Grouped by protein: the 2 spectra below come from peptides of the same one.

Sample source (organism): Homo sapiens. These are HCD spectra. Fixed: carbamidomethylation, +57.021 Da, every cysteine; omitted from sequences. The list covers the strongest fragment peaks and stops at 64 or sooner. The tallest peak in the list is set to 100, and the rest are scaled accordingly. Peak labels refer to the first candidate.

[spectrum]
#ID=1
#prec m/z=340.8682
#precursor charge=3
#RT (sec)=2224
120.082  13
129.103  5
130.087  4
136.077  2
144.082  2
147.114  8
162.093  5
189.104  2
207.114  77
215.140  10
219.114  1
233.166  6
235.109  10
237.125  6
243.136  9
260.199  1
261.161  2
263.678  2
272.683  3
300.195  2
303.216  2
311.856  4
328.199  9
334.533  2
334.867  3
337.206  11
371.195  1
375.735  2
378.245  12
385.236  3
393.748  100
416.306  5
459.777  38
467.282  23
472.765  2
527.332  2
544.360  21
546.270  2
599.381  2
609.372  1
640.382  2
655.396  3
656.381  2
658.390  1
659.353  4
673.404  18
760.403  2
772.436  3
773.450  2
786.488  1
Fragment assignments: 147.114 y1 +K, 303.216 y2 +R, 544.360 y4 +QL, 272.683 y4(2+), 673.404 y5 +E, 337.206 y5(2+), 786.488 y6 +L, 393.748 y6(2+), 467.282 y7(2+) +F, 311.856 y7(3+), 235.109 b2 +SF, 129.103 y1-18, 130.087 y1-17, 527.332 y4-17, 655.396 y5-18, 656.381 y5-17, 328.199 y5-18(2+), 385.236 y6-17(2+), 207.114 a2, 334.867 p-18(3+), 215.140 internal LE-28, 233.166 internal FL-28, 243.136 internal LE, 261.161 internal FL, 371.195 internal LEQ, 120.082 immonium F
Possible peptides:
* SFLEQLRK, probability 99%

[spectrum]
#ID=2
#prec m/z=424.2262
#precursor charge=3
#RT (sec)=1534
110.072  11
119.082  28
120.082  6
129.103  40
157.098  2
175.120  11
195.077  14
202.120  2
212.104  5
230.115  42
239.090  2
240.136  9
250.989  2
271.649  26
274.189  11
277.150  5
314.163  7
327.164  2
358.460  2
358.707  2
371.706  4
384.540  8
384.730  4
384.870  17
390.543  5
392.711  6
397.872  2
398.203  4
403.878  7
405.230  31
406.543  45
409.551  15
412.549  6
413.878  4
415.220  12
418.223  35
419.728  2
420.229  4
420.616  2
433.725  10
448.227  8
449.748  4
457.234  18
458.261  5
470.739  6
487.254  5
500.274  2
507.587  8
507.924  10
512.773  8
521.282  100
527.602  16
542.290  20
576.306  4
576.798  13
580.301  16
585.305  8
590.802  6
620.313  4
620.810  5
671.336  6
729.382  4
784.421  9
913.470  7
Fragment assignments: 175.120 y1 +R, 274.189 y2 +V, 405.230 y3 +M, 542.290 y4 +H, 271.649 y4(2+), 671.336 y5 +E, 784.421 y6 +L, 392.711 y6(2+), 913.470 y7 +E, 457.234 y7(2+), 521.282 y8(2+) +K, 390.543 y9(3+) +Q, 230.115 b2 +TQ, 487.254 b4 +KE, 729.382 b6 +LE, 433.725 b7(2+) +H, 327.164 y5-18(2+), 448.227 y7-18(2+), 512.773 y8-17(2+), 576.306 y9-18(2+), 576.798 y9-17(2+), 212.104 b2-18, 202.120 a2, 418.223 p-18(3+), 500.274 internal KELE, 110.072 immonium H
Possible peptides:
* TQKELEHMVR, probability 99%

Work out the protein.
D-aminoacyl-tRNA deacylase 1 (DTD1, Q8TEA8).

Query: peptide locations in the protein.
TQKELEHMVR (38-47), SFLEQLRK (108-115).

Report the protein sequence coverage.
9% of the sequence (18 out of 209 residues).